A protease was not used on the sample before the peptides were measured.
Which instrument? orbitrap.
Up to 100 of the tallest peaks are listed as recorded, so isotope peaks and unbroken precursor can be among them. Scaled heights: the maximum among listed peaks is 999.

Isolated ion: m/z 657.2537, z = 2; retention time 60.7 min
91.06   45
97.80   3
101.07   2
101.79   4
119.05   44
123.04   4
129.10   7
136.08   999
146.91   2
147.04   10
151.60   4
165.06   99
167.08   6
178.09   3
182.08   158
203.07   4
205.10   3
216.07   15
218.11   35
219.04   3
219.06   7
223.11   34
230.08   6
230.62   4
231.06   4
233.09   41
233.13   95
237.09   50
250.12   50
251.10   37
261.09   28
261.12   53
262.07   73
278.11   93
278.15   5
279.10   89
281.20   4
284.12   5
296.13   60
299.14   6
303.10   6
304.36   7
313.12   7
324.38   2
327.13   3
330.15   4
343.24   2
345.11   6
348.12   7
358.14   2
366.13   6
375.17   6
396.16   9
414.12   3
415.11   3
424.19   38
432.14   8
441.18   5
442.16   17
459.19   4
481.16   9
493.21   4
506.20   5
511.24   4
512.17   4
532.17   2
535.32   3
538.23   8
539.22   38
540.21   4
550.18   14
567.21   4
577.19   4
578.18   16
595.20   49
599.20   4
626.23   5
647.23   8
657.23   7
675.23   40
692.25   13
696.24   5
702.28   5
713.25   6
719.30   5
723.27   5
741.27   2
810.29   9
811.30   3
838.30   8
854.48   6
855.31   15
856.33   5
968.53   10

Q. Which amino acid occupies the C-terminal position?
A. It is tyrosine (Y).

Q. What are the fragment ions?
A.
mz,ion
182.08,y1
296.13,y2
459.19,y3
719.30,y5
251.10,b2
366.13,b3
481.16,b4
595.20,b5
692.25,b6
855.31,b7
278.11,y2-H2O
279.10,y2-NH3
441.18,y3-H2O
442.16,y3-NH3
702.28,y5-NH3
233.09,b2-H2O
348.12,b3-H2O
577.19,b5-H2O
578.18,b5-NH3
675.23,b6-NH3
838.30,b7-NH3
223.11,a2
567.21,a5
203.07,int. SD
230.08,int. DN
231.06,int. DD
233.13,int. PY-CO
261.12,int. PY
299.14,int. YY-CO
327.13,int. YY
345.11,int. DDN
375.17,int. NPY
424.19,int. PYY
432.14,int. SDDN
538.23,int. NPYY
136.08,imm Y

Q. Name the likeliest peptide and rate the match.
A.
- YSDDNPYYNY	very high, 99%

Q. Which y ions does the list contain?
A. y1, y2, y3 and y5.